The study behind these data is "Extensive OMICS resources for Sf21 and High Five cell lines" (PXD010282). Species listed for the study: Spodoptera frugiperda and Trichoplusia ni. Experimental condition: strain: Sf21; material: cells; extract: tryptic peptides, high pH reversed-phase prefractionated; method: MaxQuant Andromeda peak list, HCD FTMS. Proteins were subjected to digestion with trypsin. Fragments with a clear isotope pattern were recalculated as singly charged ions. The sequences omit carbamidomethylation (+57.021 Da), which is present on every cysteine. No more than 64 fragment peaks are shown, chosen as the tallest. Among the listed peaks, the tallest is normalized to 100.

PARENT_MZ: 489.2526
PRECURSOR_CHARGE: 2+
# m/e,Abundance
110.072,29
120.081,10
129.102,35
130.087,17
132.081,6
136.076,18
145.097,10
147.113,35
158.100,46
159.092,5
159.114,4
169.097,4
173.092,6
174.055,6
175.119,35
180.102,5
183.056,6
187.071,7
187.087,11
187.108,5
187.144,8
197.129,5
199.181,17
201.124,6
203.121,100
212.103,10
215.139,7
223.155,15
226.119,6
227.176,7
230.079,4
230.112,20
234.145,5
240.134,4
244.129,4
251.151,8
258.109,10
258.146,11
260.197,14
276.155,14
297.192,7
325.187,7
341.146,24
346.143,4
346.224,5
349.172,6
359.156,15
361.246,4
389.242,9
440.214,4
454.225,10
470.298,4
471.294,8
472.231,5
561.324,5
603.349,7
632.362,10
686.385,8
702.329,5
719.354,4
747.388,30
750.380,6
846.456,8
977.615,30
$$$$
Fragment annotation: {"147.113": "y1 +K", "276.155": "y2 +E", "389.242": "y3 +I", "561.324": "y5 +AT", "632.362": "y6 +A", "747.388": "y7 +D", "846.456": "y8 +V", "346.143": "b3 +MVD", "129.102": "y1-H2O", "130.087": "y1-NH3", "258.146": "y2-H2O", "203.121": "a2", "226.119": "int. AAT-H2O", "244.129": "int. AAT", "258.109": "int. DAA", "359.156": "int. DAAT"}
ID: MVDAATIEK, probability 0.99
Formula: C41H72N10O15S | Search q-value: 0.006 | Measured neutral mass: 976.491 Da | Order taken from the database: A5-T6